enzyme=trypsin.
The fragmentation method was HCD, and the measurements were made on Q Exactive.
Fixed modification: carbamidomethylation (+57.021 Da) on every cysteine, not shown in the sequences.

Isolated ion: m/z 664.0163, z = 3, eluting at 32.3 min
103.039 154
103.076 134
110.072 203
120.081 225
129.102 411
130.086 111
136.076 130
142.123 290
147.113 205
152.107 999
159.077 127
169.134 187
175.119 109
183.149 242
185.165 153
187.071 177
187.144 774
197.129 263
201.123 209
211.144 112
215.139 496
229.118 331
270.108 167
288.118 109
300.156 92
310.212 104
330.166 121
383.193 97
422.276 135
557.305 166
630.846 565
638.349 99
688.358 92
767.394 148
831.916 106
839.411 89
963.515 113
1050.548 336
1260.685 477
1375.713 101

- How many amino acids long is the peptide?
  17 residues in total.

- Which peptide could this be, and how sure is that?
    LTLDATDPLSK(cr)ETDFKK (prob. 0.99)

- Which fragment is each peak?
  y(1) = 147.113, y(3) = 422.276, y(5) = 638.349, y(6) = 767.394, y(7) = 963.515, y(8) = 1050.548, y(10) = 1260.685, y(10)(2+) = 630.846, y(11) = 1375.713, y(11)(2+) = 688.358, y(14)(2+) = 831.916, b(2) = 215.139, y(1)-H2O = 129.102, y(1)-NH3 = 130.086, b(2)-H2O = 197.129, b(3)-H2O = 310.212, a(2) = 187.144, int. DA-CO = 159.077, int. PL-CO = 183.149, int. DA = 187.071, int. LS = 201.123, int. PL = 211.144, int. LD = 229.118, int. DAT-H2O = 270.108, int. DAT = 288.118, int. LDA = 300.156, int. TLD = 330.166, imm(F) = 120.081

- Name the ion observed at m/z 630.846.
  Peak at m/z 630.846, assigned y(10)(2+): the last 10 residues (PLSKETDFKK), charge 2+.

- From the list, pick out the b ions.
  b2.